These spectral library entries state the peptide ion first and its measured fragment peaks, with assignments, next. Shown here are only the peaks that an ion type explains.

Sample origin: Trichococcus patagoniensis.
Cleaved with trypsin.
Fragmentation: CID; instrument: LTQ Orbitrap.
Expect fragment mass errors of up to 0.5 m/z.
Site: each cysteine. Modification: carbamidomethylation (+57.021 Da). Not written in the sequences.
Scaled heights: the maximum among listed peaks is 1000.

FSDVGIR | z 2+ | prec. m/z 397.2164
    175.1: 48 y1+
    207.0: 308 a2+
    235.1: 284 b2+
    288.2: 41 y2+
    332.0: 58 b3-H2O+
    345.2: 423 y3+
    350.0: 97 b3+
    350.9: 26 b3+ isotope
    388.0: 454 p-H2O++
    444.3: 156 y4+
    448.9: 325 b4+
    559.3: 1000 y5+
    646.2: 298 y6+
Posterior probability: 99%

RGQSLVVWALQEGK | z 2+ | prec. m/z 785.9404
    333.2: 78 y3+
    443.1: 100 y4-H2O+
    461.3: 121 y4+
    499.2: 112 b9++
    542.2: 66 b5+
    574.3: 211 y5+
    613.4: 80 a6+
    641.3: 459 b6+
    645.3: 185 y6+
    712.3: 172 a7+
    723.2: 45 b7-NH3+
    740.3: 836 b7+
    741.4: 159 b7+ isotope
    777.1: 220 p-H2O++
    777.7: 187 p-NH3++
    813.2: 36 y7-H2O+
    814.3: 42 y7-NH3+
    831.3: 359 y7+
    832.3: 101 y7+ isotope
    898.5: 70 a8+
    926.4: 723 b8+
    927.6: 149 b8+ isotope
    930.3: 214 y8+
    931.4: 40 y8+ isotope
    980.5: 38 b9-NH3+
    997.5: 665 b9+
    998.6: 164 b9+ isotope
    1029.4: 77 y9+
    1082.7: 106 a10+
    1110.6: 1000 b10+
    1111.6: 360 b10+ isotope
    1238.6: 610 b11+
    1350.7: 39 b12-NH3+
    1367.7: 582 b12+
    1368.6: 192 b12+ isotope
    1424.6: 202 b13+
    1425.6: 79 b13+ isotope
Posterior probability: 99%

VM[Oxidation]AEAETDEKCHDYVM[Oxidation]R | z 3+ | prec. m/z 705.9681
    584.3: 31 y4+
    585.3: 15 y4+ isotope
    627.4: 56 y9++
    673.1: 172 y16+++
    684.8: 752 y10++
    766.7: 36 b13++
    800.0: 89 y12++
    835.5: 246 y13++
    899.8: 89 y14++
    935.7: 1000 y15++
    1009.1: 65 y16++
Posterior probability: 99%

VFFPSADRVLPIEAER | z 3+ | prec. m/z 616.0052
    486.2: 108 y4-H2O+
    504.3: 171 y4+
    566.8: 793 b10++
    672.0: 266 b12++
    714.4: 103 y6+
    727.0: 1000 y13++
    800.8: 631 y14++
Posterior probability: 98%

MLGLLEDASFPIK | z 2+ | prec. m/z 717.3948
    244.8: 129 b2+
    302.0: 238 b3+
    397.2: 91 b4-H2O+
    500.1: 374 a5+
    528.3: 130 b5+
    754.2: 253 b7-H2O+
    777.2: 52 y7+
    912.2: 261 b9-H2O+
    1019.3: 1000 y9+
    1189.7: 322 y11+
Posterior probability: 99%